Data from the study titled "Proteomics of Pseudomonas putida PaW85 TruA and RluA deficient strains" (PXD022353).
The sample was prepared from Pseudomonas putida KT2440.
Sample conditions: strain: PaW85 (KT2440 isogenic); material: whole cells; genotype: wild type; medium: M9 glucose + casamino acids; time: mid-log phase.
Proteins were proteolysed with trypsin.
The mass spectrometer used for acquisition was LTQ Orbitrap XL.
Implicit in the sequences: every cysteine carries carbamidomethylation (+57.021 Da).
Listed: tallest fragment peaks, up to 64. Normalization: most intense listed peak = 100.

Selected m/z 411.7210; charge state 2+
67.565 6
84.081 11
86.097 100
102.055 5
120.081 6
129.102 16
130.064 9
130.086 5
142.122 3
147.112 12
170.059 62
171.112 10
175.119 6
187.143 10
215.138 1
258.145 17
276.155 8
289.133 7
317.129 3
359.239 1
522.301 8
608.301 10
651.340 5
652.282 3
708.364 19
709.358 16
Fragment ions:
147.112 y1 +K
276.155 y2 +E
608.301 y5 +ANF
215.138 b2 +TI
129.102 y1-H2O
130.086 y1-NH3
258.145 y2-H2O
187.143 a2
84.081 immonium K-NH3
86.097 immonium L/I
102.055 immonium E
120.081 immonium F
Call: TIANFEK
Posterior probability: 85%
Precursor error: -1.1 ppm | Observed mass: 821.427 Da